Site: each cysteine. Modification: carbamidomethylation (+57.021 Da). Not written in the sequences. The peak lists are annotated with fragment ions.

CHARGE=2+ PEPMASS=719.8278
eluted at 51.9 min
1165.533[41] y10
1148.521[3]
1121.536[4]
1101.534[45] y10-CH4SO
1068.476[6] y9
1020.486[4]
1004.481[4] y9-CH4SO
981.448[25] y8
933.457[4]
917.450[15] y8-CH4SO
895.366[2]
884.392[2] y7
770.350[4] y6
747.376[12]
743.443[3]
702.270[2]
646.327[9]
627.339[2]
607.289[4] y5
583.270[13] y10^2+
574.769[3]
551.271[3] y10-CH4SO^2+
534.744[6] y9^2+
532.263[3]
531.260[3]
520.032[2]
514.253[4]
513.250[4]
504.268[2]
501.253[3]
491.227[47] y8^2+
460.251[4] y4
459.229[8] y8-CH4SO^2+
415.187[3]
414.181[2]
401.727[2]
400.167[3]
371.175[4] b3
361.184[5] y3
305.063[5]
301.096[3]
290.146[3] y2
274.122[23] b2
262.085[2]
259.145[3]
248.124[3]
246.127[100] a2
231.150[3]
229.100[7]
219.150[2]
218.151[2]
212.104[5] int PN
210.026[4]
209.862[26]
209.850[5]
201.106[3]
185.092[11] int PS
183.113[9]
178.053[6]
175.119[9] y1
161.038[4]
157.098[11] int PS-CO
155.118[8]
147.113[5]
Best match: CLPSPNYM[+15.9949]VADR - 99%
PTMs: oxidation on M8; Formula: C60H95N17O20S2; Theoretical neutral mass: 1437.6381 Da; Matched intensity: 69%; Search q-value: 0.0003; From protein: Plasminogen (Plg, P20918); Residues: 687-698; Organism: Mus musculus; Specificity: one end was not made by the enzyme; Stretches of unproven order: C1-L2

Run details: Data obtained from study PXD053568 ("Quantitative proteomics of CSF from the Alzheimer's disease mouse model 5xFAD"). The sample was sourced from Mus musculus. The sample: material: cerebrospinal fluid. The digest was prepared with trypsin. Instrument: Q Exactive HF, HCD.